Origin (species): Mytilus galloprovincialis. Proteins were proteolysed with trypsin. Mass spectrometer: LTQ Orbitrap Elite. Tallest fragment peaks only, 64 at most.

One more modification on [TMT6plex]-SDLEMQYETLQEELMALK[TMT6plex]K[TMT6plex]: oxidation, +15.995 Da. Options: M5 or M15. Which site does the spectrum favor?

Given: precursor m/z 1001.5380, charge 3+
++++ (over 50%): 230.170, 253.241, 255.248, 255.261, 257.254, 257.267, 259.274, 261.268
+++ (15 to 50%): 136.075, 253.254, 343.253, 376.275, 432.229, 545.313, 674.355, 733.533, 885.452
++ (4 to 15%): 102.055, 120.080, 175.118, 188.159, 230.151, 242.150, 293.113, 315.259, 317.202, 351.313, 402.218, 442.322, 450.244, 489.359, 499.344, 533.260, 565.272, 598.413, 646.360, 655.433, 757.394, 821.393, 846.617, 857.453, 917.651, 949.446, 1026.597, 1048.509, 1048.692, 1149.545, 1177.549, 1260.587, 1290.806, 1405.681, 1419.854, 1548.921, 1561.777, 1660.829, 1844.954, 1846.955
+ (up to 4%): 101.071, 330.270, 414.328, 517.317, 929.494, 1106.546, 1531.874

Site = M5; peptide = [TMT6plex]-SDLEM[Oxidation]QYETLQEELMALK[TMT6plex]K[TMT6plex]. With the modification on M5 there is a fit to b6 at 949.446, y5 at 1048.692 and y8 at 1419.854; with it on M15 there is not.

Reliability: high
Peak assignments: immonium Q 101.071 | immonium E 102.055 | immonium Y 136.075 | tag ion 230.170 | b1 317.202 | y1 376.275 | b2 432.229 | a3 517.317 | b3 545.313 | a4 646.360 | b4 674.355 | y2 733.533 | b5-CH4SO 757.394 | b5 821.393 | y3 846.617 | b6-CH4SO 885.452 | y4 917.651 | b6 949.446 | b7-CH4SO 1048.509 | y5 1048.692 | b8-CH4SO 1177.549 | y7 1290.806 | y8 1419.854